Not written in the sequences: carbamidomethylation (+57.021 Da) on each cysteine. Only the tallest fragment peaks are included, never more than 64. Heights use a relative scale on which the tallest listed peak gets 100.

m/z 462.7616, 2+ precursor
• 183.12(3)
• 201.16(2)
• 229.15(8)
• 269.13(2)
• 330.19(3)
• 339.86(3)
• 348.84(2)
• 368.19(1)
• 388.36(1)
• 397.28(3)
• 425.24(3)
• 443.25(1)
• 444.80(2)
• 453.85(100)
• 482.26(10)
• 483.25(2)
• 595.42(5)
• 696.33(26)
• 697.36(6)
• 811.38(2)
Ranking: {"LDTINVHL": "99%"}
Theoretical neutral mass: 923.5076 Da; Precursor error: +1.1 ppm; Intensity explained: 95%; From protein: Lysosomal alpha-glucosidase (GAA, P10253); Protein positions: 811-818; Protein's organism: Homo sapiens
Peak labels:
269.13 → y2
368.19 → y3
482.26 → y4
595.42 → y5
696.33 → y6
348.84 → y6++
811.38 → y7
229.15 → b2
330.19 → b3
443.25 → b4
339.86 → y6-H2O++
425.24 → b4-H2O
201.16 → a2
453.85 → parent-H2O++
483.25 → y4 13C
697.36 → y6 13C

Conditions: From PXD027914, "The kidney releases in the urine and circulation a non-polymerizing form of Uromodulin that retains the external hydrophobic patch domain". Sample origin: Homo sapiens. Conditions of this sample: method: Orbitrap Fusion Lumos, chymotrypsin digest, CID. Proteolysis: chymotrypsin. Fragmentation: CID. MS2 resolution: low (0.5 m/z tolerance).